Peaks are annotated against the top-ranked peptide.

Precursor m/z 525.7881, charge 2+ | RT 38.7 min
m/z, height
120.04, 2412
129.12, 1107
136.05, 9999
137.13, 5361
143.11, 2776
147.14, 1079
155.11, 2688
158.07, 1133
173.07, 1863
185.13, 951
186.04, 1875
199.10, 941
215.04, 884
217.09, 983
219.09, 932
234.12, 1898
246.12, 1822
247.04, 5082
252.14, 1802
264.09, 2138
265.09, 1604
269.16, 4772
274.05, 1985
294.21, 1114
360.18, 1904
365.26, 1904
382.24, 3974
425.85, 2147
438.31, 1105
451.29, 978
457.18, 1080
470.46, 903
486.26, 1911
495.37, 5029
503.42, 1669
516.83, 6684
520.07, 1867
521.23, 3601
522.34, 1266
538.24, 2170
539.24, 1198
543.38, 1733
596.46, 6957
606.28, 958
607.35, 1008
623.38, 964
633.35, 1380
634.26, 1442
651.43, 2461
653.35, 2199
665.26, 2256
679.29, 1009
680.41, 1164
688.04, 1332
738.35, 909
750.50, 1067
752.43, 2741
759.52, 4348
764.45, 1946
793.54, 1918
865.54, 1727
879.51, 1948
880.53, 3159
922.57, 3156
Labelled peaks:
- 155.11: y1 +K(+8)
- 269.16: y2 +N
- 382.24: y3 +L
- 495.37: y4 +L
- 596.46: y5 +T
- 759.52: y6 +Y
- 922.57: y7 +Y
- 252.14: y2-NH3
- 365.26: y3-NH3
- 274.05: b2-H2O
- 538.24: b4-H2O
- 651.43: b5-H2O
- 764.45: b6-H2O
- 264.09: a2
- 516.83: precursor-H2O^2
- 136.05: imm. Y
Possible sequences:
1. QYYTLLNK(+8) (near certain)
Modifications: a heavy SILAC label on K8 | Elemental formula: C43[13C]6H75N9[15N]2O14 | Precursor error: -1.9 ppm | Bond coverage: 7 of 7 | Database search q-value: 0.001 | Taxon: Homo sapiens | Neutral mass: 1049.562 Da | Order not fixed by the main ion series: none

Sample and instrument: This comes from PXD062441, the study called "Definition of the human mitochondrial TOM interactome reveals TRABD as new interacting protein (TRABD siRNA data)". The sample was prepared from Homo sapiens. The sample: strain: HEK293 Flp-In T-REx; material: whole cell lysate; medium: SILAC DMEM high glucose with 10% dialyzed FBS; time: 72 h after siRNA transfection; silac mix: TRABD siRNA versus non-targeting siRNA. Digestion: trypsin. The measurements used Orbitrap Ascend as the mass spectrometer and HCD for fragmentation. Fragment masses are of low resolution, good to about 0.5 m/z.